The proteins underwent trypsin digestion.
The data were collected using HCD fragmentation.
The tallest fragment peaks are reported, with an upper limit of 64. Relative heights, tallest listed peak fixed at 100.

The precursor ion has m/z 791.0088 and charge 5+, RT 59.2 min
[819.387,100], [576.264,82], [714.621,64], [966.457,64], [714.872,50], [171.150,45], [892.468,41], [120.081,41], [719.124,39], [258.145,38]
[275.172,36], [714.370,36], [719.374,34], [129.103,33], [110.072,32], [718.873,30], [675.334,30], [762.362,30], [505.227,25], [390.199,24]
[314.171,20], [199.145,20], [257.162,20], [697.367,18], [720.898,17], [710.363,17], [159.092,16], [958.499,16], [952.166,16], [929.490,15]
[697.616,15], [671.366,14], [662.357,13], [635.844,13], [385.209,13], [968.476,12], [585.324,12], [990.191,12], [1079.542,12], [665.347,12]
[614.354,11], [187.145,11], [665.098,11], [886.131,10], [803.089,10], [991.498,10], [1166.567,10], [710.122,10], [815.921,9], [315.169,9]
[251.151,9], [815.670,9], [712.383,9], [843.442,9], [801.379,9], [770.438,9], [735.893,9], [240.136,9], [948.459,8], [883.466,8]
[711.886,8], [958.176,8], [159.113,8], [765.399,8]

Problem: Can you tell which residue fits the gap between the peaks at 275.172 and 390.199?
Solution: A gap of 115.027 fits aspartate (D), residue mass 115.027.

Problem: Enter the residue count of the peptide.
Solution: Peptide length = 36 residues.

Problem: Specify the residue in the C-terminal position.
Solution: K = lysine.

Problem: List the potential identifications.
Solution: VVDAKTIFTGHTAVVEDVSWHLLHESLFGSVADDQK (99%)

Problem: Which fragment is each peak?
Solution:
819.387 y8
576.264 y5
966.457 y9
171.150 a2
892.468 b17^2
120.081 imm(F)
258.145 y2-NH3
275.172 y2
719.374 b20^3
129.103 y1-H2O
110.072 imm(H)
675.334 y6
762.362 y7
505.227 y4
390.199 y3
314.171 b3
199.145 b2
257.162 y2-H2O
720.898 b14^2
159.092 imm(W)
671.366 b13^2
662.357 b13-H2O^2
635.844 b12^2
385.209 b4
585.324 b11^2
1079.542 y10
614.354 b6
886.131 b24^3
991.498 y17^2
1166.567 y11
315.169 internal DAK
251.151 internal HL
712.383 b14-NH3^2
801.379 y8-H2O
770.438 b15^2
883.466 b17-H2O^2
711.886 b14-H2O^2